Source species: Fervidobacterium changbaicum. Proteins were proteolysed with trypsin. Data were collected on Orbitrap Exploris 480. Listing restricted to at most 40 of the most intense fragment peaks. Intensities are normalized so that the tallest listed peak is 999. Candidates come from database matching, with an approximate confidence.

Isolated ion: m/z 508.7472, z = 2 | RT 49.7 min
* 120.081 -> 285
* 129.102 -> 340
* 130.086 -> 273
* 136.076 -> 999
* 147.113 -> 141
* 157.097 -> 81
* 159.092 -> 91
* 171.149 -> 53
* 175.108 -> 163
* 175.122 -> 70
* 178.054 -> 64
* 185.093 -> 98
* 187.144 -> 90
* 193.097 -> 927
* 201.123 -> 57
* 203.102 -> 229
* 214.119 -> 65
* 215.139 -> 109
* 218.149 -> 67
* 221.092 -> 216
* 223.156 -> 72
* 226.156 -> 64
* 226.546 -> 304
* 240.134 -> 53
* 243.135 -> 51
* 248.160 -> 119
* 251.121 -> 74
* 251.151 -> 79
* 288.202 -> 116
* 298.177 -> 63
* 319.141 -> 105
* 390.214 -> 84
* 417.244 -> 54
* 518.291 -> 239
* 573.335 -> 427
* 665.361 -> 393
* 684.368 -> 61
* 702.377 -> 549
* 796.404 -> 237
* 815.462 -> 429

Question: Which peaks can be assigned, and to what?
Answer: y_1+ +K at 147.113, y_2+ +T at 248.160, y_5+ +GNV at 518.291, y_6+ +F at 665.361, y_7+ +M at 796.404, b_2+ +GY at 221.092, y_1-H2O+ at 129.102, y_1-NH3+ at 130.086, a_2+ at 193.097, int(VT) at 201.123, int(NV) at 214.119, int(FGN) at 319.141, imm. F at 120.081, imm. Y at 136.076

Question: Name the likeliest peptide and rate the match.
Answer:
- GYMFGNVTK (prob. 0.99)

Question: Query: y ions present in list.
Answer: y1, y2, y5, y6 and y7.